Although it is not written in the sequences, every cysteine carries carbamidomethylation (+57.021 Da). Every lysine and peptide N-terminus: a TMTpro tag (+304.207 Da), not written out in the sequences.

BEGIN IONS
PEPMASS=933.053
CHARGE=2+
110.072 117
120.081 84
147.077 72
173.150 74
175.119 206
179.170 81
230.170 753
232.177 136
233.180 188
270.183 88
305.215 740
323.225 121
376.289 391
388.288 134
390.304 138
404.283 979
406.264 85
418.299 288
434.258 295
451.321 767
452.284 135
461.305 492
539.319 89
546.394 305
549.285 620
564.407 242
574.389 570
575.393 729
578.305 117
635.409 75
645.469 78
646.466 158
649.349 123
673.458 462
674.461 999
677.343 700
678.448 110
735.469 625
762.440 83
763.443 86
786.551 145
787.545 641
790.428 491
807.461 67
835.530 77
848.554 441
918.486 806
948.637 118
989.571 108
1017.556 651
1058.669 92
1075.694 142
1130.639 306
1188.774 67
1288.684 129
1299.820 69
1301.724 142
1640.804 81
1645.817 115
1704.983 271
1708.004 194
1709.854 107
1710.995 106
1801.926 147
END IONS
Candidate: EDQIQVIGNLK
Confidence: 99%
Modified residues: only the fixed ones; Formula: C70[13C]14H143N17[15N]4O25; Monoisotopic mass: 1864.0915 Da; Intensity explained: 41%; Bond coverage: 10 of 10; Protein: Talin-2 (TLN2, Q9Y4G6)
Annotation: 270.18 int VIG | 305.22 whole tag | 406.26 a1 | 434.26 b1 | 451.32 y1 | 546.39 y2-H2O | 549.29 b2 | 564.41 y2 | 649.35 a3 | 677.34 b3 | 678.45 y3 | 735.47 y4 | 790.43 b4 | 848.55 y5 | 918.49 b5 | 1017.56 b6 | 1130.64 b7 | 1188.77 y8

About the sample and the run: Organism of origin: Homo sapiens. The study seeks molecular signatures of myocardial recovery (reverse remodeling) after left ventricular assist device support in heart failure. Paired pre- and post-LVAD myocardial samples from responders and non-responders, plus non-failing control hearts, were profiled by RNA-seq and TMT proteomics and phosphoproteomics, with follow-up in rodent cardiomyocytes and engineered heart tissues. Protease: trypsin. The mass spectrometer was Q Exactive HF-X. These are deconvoluted peaks, so an ion of higher charge, the precursor included, can appear at its 1+ m/z.